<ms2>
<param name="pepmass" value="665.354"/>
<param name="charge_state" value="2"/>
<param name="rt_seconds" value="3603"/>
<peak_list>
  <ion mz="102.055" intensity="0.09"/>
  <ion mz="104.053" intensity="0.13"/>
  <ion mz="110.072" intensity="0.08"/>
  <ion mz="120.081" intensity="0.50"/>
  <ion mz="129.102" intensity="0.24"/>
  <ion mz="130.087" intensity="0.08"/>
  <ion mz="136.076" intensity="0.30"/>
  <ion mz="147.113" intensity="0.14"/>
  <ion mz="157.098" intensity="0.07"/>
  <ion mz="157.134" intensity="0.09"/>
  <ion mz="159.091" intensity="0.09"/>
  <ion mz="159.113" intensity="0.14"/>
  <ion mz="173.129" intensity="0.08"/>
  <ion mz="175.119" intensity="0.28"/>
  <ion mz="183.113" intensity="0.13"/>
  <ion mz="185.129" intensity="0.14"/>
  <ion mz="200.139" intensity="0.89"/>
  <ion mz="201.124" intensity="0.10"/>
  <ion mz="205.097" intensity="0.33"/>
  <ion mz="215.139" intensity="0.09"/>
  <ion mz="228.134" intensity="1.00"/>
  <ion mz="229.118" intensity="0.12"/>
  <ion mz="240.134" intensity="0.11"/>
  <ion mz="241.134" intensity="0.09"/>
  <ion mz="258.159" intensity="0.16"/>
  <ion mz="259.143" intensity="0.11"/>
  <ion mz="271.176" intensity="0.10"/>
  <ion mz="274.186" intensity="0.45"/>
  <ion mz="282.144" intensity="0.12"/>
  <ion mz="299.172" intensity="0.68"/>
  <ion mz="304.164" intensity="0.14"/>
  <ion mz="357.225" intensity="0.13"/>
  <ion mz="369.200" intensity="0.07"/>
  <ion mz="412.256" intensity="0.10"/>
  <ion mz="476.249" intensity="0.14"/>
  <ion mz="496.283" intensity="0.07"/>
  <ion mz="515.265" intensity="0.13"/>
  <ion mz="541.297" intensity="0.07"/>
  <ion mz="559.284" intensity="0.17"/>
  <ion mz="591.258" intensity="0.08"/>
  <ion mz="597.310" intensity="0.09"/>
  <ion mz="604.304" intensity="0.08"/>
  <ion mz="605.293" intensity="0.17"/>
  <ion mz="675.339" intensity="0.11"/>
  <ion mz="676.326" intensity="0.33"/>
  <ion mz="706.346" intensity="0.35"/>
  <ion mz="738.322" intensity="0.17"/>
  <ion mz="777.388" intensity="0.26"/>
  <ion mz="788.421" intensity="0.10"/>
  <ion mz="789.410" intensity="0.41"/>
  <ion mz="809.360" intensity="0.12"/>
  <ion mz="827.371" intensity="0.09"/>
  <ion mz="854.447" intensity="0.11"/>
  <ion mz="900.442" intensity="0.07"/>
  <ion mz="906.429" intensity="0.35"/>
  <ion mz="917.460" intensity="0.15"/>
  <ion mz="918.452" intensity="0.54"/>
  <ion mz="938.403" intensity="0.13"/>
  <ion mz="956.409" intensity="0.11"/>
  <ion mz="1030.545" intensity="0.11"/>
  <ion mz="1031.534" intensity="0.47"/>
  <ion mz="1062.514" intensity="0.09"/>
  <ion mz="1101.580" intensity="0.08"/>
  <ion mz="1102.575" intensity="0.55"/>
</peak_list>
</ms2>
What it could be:
* NLALELAESN(deam)VR (99%)
Modified residues: deamidation on N10
Elemental formula: C56H96N16O21
Matched intensity: 51%
From protein: Dehydrogenase/reductase SDR family member 4 (DHRS4, Q8SPU8)
Species: Bos taurus
Measured neutral mass: 1328.693 Da
Residues the ladder does not order: N1-L2, S9-N10
Assignments: y1 at 175.12 | y2 at 274.19 | y4 at 476.25 | y5 at 605.29 | y6 at 676.33 | y7 at 789.41 | y8 at 918.45 | y9 at 1031.53 | y10 at 1102.58 | b2 at 228.13 | b3 at 299.17 | b4 at 412.26 | b5 at 541.30 | y8-H2O at 900.44 | b3-NH3 at 282.14 | a2 at 200.14 | a3 at 271.18 | int(LA-CO) at 157.13 | int(LA) at 185.13 | Imm-E at 102.06

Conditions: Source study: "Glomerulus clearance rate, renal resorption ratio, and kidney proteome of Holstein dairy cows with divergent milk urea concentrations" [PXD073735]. The sample was sourced from Bos taurus. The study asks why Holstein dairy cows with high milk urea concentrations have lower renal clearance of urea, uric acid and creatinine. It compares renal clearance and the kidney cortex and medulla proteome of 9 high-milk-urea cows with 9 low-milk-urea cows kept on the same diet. Experimental condition: strain: German Holstein; material: kidney cortex and medulla; medium: total mixed ration, 15% crude protein. Digestion enzyme: trypsin. Spectrometer: Q Exactive HF.